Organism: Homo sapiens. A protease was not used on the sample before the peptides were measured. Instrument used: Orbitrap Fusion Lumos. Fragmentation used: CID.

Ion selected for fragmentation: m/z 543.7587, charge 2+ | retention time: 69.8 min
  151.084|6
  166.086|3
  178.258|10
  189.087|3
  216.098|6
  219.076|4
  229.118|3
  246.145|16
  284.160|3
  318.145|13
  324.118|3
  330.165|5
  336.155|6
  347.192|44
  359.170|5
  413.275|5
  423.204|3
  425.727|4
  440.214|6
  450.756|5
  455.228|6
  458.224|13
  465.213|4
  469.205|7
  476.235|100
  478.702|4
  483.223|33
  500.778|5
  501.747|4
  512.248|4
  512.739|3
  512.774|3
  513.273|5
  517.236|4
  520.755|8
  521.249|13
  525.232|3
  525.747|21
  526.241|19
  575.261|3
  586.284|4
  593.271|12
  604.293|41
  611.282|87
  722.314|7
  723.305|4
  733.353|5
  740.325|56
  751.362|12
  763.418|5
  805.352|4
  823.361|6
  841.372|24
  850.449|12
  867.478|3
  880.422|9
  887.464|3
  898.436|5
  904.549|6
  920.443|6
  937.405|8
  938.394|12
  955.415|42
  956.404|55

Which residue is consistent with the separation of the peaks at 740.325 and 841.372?
With a residue mass of 101.048, threonine (T) matches the gap of 101.047.

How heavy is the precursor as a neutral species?
Mass (neutral) 1085.503 Da, computed as (m/z − 1.00728) × 2.

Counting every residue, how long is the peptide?
The peptide has 9 residues.

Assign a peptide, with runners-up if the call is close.
STFFQETNI
Confidence: 0.99
Next best: -

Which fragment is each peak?
246.145 is y2, 347.192 is y3, 476.235 is y4, 604.293 is y5, 751.362 is y6, 898.436 is y7, 189.087 is b2, 336.155 is b3, 483.223 is b4, 611.282 is b5, 740.325 is b6, 841.372 is b7, 955.415 is b8, 229.118 is y2-NH3, 330.165 is y3-NH3, 458.224 is y4-H2O, 586.284 is y5-H2O, 733.353 is y6-H2O, 880.422 is y7-H2O, 318.145 is b3-H2O, 465.213 is b4-H2O, 593.271 is b5-H2O, 722.314 is b6-H2O, 723.305 is b6-NH3, 823.361 is b7-H2O, 937.405 is b8-H2O, 938.394 is b8-NH3, 455.228 is a4, 216.098 is TN internal, 423.204 is FFQ internal

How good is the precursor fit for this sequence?
The mass error is -0.1 ppm, as the calculated m/z is 543.7587.